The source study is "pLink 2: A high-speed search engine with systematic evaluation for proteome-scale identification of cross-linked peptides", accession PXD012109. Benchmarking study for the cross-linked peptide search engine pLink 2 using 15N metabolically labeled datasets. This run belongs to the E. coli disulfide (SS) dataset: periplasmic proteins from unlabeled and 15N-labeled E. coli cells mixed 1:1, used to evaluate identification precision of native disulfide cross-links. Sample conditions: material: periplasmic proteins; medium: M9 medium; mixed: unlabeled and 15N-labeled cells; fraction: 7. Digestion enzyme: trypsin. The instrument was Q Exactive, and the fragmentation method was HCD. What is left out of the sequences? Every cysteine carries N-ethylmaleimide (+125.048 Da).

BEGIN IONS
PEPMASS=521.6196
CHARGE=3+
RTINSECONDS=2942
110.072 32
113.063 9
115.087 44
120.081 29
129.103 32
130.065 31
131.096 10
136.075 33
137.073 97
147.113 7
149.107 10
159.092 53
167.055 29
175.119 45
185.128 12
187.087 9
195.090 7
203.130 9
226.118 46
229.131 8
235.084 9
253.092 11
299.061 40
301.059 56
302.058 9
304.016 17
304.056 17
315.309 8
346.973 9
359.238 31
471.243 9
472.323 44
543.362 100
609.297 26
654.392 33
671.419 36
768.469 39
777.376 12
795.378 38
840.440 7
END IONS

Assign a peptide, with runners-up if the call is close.
1. GVVHDTWPQALIAR (near certain, 99%)

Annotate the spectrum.
110.07 (imm(H)); 129.10 (a2); 159.09 (imm(W)); 175.12 (y1); 185.13 (int. AL); 226.12 (int. PQ); 229.13 (y2-NH3); 253.09 (int. HD); 359.24 (y3); 472.32 (y4); 543.36 (y5); 609.30 (b6); 654.39 (y6-NH3); 671.42 (y6); 768.47 (y7); 777.38 (b7-H2O); 795.38 (b7)

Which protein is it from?
PTS system galactitol-specific EIIA component (gatA, P69814), residues 30 to 43.

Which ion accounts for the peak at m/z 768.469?
m/z 768.469 corresponds to y7, i.e. the last 7 residues (PQALIAR), charge 1+.

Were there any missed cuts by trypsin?
It has none.

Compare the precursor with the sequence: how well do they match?
The theoretical value, m/z 521.6194, yields a relative error of +0.3 ppm.